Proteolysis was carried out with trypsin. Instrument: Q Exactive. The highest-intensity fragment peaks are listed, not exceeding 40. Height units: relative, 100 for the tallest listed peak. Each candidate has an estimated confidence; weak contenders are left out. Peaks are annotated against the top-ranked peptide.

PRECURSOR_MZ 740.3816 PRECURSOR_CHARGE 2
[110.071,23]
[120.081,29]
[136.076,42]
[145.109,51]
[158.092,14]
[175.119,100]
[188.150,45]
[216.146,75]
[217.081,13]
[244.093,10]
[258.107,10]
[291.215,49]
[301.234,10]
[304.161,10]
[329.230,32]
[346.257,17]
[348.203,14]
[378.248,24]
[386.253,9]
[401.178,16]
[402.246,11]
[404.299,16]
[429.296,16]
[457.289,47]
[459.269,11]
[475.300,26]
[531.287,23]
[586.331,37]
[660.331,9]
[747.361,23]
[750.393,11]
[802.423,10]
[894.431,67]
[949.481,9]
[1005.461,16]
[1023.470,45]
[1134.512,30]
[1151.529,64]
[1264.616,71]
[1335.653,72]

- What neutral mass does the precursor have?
  By the relation M = (m/z − 1.00728) × 2, M is 1478.749 Da.

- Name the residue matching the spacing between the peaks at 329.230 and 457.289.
  Measured gap 128.059 versus residue mass 128.059: a match to glutamine (Q).

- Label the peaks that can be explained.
  120.081 F immonium | 145.109 cleaved tag | 158.092 y(1)-NH3 | 175.119 y(1) | 188.150 a(1) | 216.146 b(1) | 217.081 SE internal | 244.093 NE internal | 258.107 QE internal | 301.234 a(2) | 304.161 y(2) | 329.230 b(2) | 401.178 y(3)-NH3 | 429.296 a(3) | 457.289 b(3) | 531.287 y(4) | 586.331 b(4) | 660.331 y(5) | 747.361 y(6) | 802.423 b(6)-H2O | 894.431 y(7) | 949.481 b(7) | 1005.461 y(8)-H2O | 1023.470 y(8) | 1134.512 y(9)-NH3 | 1151.529 y(9) | 1264.616 y(10)

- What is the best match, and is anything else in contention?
  [iTRAQ4plex]-ALQEFSELNER - 0.99

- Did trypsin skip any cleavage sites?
  Count: 0.

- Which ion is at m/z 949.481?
  m/z: 949.481 | Ion: b(7) | Description: the first 7 residues (ALQEFSE), charge 1+